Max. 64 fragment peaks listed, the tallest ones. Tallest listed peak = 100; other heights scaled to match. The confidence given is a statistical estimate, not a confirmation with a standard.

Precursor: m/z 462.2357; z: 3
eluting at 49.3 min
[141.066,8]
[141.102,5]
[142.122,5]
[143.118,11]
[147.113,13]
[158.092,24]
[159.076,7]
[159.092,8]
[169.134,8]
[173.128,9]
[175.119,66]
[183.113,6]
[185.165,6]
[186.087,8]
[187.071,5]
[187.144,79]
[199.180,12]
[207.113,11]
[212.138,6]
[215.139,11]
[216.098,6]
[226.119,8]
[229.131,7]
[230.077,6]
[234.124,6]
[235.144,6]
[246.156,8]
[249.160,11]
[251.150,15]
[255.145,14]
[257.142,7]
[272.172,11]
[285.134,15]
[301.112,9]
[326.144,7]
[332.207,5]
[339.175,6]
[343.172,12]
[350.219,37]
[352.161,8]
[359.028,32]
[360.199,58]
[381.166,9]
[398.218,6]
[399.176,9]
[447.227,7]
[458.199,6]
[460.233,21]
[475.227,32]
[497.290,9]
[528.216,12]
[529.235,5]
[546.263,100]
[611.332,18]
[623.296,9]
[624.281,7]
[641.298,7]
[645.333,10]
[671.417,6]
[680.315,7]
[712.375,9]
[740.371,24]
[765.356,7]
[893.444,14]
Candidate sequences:
- VLHFNEVADNAR, high
Modified residues: none
Monoisotopic mass: 1383.6895 Da
Mass error: -3.1 ppm
Intensity explained: 58%
Bond coverage: 9 of 11
Protein's organism: Equus caballus
Neutral mass: 1383.685 Da
Residues whose order the peaks leave open: V1-H3
Peak annotations: 158.092 is y1-17, 159.076 is int. AD-28, 175.119 is y1, 185.165 is a2, 186.087 is int. NA, 187.071 is int. AD, 229.131 is y2-17, 230.077 is int. DN, 246.156 is y2, 251.150 is int. LH, 257.142 is int. HF-28, 285.134 is int. HF, 301.112 is int. ADN, 332.207 is b3-18, 343.172 is y3-17, 350.219 is b3, 360.199 is y3, 398.218 is int. LHF, 399.176 is int. HFN, 447.227 is b8-17(2+), 458.199 is y4-17, 475.227 is y4, 497.290 is b4, 529.235 is y5-17, 546.263 is y5, 611.332 is b5, 645.333 is y6, 712.375 is a6, 740.371 is b6, 893.444 is b8-17

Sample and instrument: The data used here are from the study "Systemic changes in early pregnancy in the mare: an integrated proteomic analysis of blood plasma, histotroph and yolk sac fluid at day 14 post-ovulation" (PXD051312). Organism(s): Equus caballus. Proteolysis was carried out with trypsin. Fragmentation used: HCD.